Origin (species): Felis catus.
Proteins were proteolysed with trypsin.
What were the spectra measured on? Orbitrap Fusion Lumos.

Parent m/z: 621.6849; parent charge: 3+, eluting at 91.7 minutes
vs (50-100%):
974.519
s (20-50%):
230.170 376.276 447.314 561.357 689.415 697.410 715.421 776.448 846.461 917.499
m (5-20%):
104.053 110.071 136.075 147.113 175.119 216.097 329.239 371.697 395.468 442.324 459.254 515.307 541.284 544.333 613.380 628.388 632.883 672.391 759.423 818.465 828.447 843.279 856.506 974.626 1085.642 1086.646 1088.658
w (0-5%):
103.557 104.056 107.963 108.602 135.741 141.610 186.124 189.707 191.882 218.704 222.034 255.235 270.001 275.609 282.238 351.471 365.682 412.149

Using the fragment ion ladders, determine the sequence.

The precursor at m/z 621.6849, charge 3+, has a neutral mass of 1862.033 Da.

For the y series, read from the C-terminus and start from water plus a proton (19.018):
y1 376.276: +357.258 = K(+229.16)
y2 447.314: +71.038 = A
y3 561.357: +114.043 = N
y4 689.415: +128.058 = Q
y5 776.448: +87.033 = S
End of the y ladder to MH+: 1086.59 = an open gap

From a start of one proton (1.007), the b ions read from the N-terminal end:
b1 329.239: +328.232 = V with the terminal +229.16
b2 442.324: +113.085 = L/I
b(n) 628.388: +186.064 = a gap consistent with W, or A + D, or E + G
b(n) 715.421: +87.033 = S
b(n) 846.461: +131.040 = M
b(n) 917.499: +71.038 = A
b(n) 974.519: +57.020 = G

Joining the ladders at b 974.519 and y 776.448: 113.08 = L/I

Result: (+229.16)-VL<186.064>SMAGLSQNAK(+229.16), incomplete where a mass is shown. L = Leu or Ile.

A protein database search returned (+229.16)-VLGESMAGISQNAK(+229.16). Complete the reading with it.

186.064 Da is GE, whose residues add up to 186.064.
Peptide mass: 1862.034 Da (calculated).

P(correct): 0.99
Fragment assignments: 376.28 (y(1)), 447.31 (y(2)), 561.36 (y(3)), 689.42 (y(4)), 776.45 (y(5)), 329.24 (b(1)), 442.32 (b(2)), 628.39 (b(4)), 715.42 (b(5)), 846.46 (b(6)), 917.50 (b(7)), 974.52 (b(8)), 544.33 (y(3)-NH3), 672.39 (y(4)-NH3), 759.42 (y(5)-NH3), 697.41 (b(5)-H2O), 828.45 (b(6)-H2O), 818.47 (a(6)), 216.10 (internal-SQ), 104.05 (imm M), 230.17 (intact tag)